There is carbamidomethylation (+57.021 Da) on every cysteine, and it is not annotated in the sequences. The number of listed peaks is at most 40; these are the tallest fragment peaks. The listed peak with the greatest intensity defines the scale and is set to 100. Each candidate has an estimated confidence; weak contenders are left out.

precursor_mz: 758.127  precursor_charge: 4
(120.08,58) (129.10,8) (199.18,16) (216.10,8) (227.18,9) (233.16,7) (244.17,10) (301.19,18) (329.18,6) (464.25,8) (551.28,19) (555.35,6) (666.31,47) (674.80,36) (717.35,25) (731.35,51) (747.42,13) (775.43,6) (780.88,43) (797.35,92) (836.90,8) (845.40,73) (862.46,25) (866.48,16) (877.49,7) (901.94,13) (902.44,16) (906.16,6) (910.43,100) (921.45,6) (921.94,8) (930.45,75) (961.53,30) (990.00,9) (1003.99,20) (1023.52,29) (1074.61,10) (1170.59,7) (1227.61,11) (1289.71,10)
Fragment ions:
244.17	y2
301.19	y3
464.25	y4
551.28	y5
666.31	y6
797.35	y7
910.43	y8
1023.52	y9
1170.59	y10
1227.61	y11
674.80	b12++
731.35	b13++
780.88	b14++
845.40	b15++
901.94	b16++
930.45	b17++
1003.99	b18++
129.10	y1-H2O
921.45	b17-H2O++
921.94	b17-NH3++
199.18	int(IL-CO)
227.18	int(IL)
329.18	int(VTQ)
120.08	imm. F
902.44	b16++ M+1
Candidates, best first: {"NSVHSWDHVTQGLVELGFILMDSYGPK": "99%"}
Modifications: none; Explained intensity: 81%; Cleavages seen: 14 of 26; Source protein: Fanconi anemia group I protein (FANCI, Q9NVI1); Residues whose order the peaks leave open: N1-G12, P26-K27

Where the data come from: This one is from Homo sapiens. The proteins underwent trypsin digestion. Method used for fragmentation: HCD.